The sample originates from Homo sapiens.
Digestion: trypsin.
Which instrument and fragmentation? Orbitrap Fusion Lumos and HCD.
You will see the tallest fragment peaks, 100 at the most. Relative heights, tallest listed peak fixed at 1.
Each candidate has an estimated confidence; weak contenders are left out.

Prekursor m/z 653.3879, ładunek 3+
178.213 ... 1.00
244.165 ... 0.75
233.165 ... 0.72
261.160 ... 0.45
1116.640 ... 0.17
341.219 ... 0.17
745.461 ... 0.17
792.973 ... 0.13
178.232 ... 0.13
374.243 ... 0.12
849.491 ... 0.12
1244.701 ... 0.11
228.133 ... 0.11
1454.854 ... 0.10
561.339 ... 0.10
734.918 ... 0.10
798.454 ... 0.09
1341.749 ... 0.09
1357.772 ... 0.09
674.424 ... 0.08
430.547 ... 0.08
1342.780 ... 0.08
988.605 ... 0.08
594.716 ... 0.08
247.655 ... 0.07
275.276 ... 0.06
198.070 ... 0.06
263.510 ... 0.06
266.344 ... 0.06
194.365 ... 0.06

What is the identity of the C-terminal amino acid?
Lysine, i.e. K.

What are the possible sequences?
LFLVQLQEK[+114.0429]ALFAVPK, very strong

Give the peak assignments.
internal-VQ 228.133
a2 233.165
y2 244.165
b2 261.160
internal-LVQ 341.219
b3 374.243
y5 561.339
y6 674.424
y12-NH3++ 734.918
y7 745.461
y14++ 849.491
y9 1116.640
y10 1244.701
y11 1357.772

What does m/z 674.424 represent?
Peak at m/z 674.424, assigned y6: the last 6 residues (LFAVPK), charge 1+.

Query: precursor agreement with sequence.
The expected m/z is 653.3873, making the error +0.9 ppm.